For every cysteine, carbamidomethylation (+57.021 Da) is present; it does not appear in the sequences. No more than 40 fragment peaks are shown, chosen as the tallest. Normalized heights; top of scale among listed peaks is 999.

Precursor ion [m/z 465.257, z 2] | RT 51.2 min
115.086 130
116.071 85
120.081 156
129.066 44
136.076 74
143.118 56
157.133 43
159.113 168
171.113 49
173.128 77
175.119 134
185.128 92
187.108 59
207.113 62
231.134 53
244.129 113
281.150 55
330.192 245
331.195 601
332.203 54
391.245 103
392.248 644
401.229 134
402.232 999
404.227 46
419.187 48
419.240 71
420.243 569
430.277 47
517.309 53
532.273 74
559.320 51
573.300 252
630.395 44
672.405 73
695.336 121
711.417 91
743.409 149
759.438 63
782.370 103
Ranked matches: {"SVGLPVSDR": "90%"}
Modifications: none; Formula: C39H68N12O14; Monoisotopic mass: 928.4978 Da; Share of listed intensity explained: 14%; Bonds covered: 4 of 8; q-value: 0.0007; From protein: ERCC4 domain-containing protein (Rv2529, P95024); Location: 438-446; Taxon: Mycobacterium tuberculosis; Precursor neutral mass: 928.499 Da
Fragment ions: 159.113 (a2), 175.119 (y1), 187.108 (b2), 244.129 (b3), 573.300 (y5), 743.409 (y7)
Probable second peptide in the scan: VAELITGAR (2+, m/z 465.27): 171.113 (b2), 404.227 (y4), 517.309 (y5), 630.395 (y6), 759.438 (y7)

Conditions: Source organism: Mycobacterium tuberculosis H37Rv. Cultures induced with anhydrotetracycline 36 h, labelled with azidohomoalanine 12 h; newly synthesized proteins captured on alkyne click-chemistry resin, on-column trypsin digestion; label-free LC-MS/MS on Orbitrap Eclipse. Peptides were produced with trypsin as the protease. Data were collected on Orbitrap Eclipse.